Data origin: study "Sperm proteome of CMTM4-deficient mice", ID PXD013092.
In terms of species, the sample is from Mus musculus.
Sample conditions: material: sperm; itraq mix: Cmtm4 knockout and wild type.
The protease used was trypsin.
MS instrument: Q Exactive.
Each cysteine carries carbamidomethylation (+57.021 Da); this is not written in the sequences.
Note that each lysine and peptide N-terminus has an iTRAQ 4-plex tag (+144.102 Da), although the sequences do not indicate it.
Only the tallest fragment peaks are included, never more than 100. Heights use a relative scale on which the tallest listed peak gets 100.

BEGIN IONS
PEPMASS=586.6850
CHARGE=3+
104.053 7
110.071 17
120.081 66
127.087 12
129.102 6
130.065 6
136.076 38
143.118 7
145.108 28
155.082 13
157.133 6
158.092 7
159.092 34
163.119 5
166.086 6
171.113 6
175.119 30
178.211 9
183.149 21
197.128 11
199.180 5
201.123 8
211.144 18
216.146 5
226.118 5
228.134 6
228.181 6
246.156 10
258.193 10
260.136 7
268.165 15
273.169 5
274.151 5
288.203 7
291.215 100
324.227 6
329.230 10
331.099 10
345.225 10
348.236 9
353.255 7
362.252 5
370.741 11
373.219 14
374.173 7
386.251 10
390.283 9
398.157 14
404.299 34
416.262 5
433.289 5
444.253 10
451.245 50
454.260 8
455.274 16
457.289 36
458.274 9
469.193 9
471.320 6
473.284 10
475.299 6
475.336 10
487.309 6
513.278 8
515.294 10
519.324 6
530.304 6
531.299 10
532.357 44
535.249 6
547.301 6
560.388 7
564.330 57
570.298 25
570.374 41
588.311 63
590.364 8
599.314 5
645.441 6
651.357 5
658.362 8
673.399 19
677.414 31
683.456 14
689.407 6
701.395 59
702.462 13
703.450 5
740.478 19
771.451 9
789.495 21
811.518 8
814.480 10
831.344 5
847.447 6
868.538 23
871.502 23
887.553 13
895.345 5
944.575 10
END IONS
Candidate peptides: {"DIASGLIGPLILCK": "99%"}
PTMs: only the fixed ones; Molecular formula: C74[13C]6H140N18[15N]2O21S; Intensity explained: 38%; Cleavages seen: 11 of 13; Organism: Mus musculus; Order not shown by the fragments: S4-G5, P9-L10
Ions assigned: 291.215 y1, 451.245 y2, 564.330 y3, 677.414 y4, 887.553 y6, 944.575 y7, 260.136 b1, 373.219 b2, 444.253 b3, 588.311 b5, 701.395 b6, 814.480 b7, 871.502 b8, 547.301 y3-NH3, 513.278 b4-H2O, 570.298 b5-H2O, 345.225 a2, 416.262 a3, 673.399 a6, 268.165 int. IGP, 324.227 int. PLI, 145.108 tag ion